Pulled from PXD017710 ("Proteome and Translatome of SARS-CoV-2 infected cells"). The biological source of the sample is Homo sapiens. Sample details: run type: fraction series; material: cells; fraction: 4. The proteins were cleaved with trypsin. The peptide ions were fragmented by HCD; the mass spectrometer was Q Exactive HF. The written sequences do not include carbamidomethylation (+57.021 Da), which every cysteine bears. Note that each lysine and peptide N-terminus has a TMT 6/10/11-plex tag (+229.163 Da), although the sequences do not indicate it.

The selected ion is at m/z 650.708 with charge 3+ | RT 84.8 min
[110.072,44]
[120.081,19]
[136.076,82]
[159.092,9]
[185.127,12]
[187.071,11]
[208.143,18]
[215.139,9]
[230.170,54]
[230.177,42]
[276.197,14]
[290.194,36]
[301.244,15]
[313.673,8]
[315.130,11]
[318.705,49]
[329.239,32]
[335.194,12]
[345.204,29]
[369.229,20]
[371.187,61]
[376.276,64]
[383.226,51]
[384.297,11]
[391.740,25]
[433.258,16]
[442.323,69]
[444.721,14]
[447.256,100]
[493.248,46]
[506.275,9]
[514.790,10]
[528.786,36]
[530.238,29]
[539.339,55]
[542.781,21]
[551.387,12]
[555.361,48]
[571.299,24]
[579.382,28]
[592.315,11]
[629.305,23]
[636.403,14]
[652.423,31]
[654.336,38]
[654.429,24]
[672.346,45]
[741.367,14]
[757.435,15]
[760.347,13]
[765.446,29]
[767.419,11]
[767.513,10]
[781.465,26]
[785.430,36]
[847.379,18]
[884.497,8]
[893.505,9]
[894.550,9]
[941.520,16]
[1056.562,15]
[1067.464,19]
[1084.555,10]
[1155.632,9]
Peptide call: VLHGEQYLELYK - 0.99
Calculated monoisotopic mass: 1949.1028 Da
Cleavages seen: 11 of 11
Observed mass: 1949.102 Da
Stretches of unproven order: none
Interpreted peaks:
m/z 447.256: b6 2+
m/z 136.076: Y immonium
m/z 442.323: b2
m/z 376.276: y1
m/z 539.339: y2
m/z 230.170: intact tag
m/z 383.226: b5 2+
m/z 318.705: b4 2+
m/z 110.072: H immonium
m/z 290.194: b3 2+
m/z 528.786: b7 2+
m/z 329.239: b1
m/z 652.423: y3
m/z 765.446: b5
m/z 579.382: b3
m/z 781.465: y4
m/z 1056.562: b7
m/z 301.244: a1
m/z 636.403: b4
m/z 551.387: a3
m/z 315.130: internal-GEQ
m/z 187.071: internal-GE
m/z 894.550: y5
m/z 893.505: b6